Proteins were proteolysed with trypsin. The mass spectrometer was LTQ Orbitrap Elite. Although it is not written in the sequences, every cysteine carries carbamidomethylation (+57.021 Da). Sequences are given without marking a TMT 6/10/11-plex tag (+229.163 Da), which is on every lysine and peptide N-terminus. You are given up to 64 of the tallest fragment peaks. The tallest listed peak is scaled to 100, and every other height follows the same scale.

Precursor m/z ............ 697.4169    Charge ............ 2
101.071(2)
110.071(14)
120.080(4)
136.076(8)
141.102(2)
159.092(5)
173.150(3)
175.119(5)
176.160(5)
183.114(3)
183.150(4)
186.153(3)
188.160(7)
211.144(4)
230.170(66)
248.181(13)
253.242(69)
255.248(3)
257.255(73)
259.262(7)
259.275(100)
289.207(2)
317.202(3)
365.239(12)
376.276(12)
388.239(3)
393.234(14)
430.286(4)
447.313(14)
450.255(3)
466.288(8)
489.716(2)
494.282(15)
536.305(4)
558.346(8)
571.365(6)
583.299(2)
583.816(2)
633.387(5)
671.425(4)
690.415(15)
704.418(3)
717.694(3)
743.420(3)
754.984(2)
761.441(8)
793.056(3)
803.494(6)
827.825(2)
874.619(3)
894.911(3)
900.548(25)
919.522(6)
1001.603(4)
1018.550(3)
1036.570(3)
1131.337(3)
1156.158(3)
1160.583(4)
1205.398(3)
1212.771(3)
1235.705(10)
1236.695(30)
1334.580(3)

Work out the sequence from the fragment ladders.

A precursor at m/z 697.4169 with charge 2+ means a neutral mass of 1392.819 Da.

Here is the y series, read from the C-terminus and starting from water plus a proton (19.018):
y1 376.276: +357.258 = K(+229.16)
y2 447.313: +71.037 = A
y3 633.387: +186.074 = W
y4 690.415: +57.028 = G
y5 803.494: +113.079 = L/I
y6 900.548: +97.054 = P
y7 1001.603: +101.055 = T
Last y -> MH+ (whole peptide): 392.22 = Y with the terminal +229.16

Start at 1.007 (a proton) and follow the b series from the N-terminus:
b1 393.234: +392.227 = Y with the terminal +229.16
b2 494.282: +101.048 = T
b4 704.418: +210.136 = a gap that could be L/I + P
b5 761.441: +57.023 = G
b7 1018.550: +257.109 = a gap that could be A + W, or E + Q
End of the b ladder to MH+ - H2O: 357.27 = K(+229.16)

Peptide match YTPLGWAK; calc. mass 1392.817 Da. The steps do not tell L from I, so the letters chosen there are not shown by the ladders.

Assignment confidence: secure, 99%
Interpreted peaks:
y(1): 376.276
y(2): 447.313
y(3): 633.387
y(4): 690.415
y(5): 803.494
y(6): 900.548
y(7): 1001.603
b(1): 393.234
b(2): 494.282
b(4): 704.418
b(5): 761.441
b(7): 1018.550
y(2)-NH3: 430.286
b(5)-H2O: 743.420
a(1): 365.239
a(2): 466.288
imm. Y: 136.076
imm. W: 159.092
cleaved tag: 230.170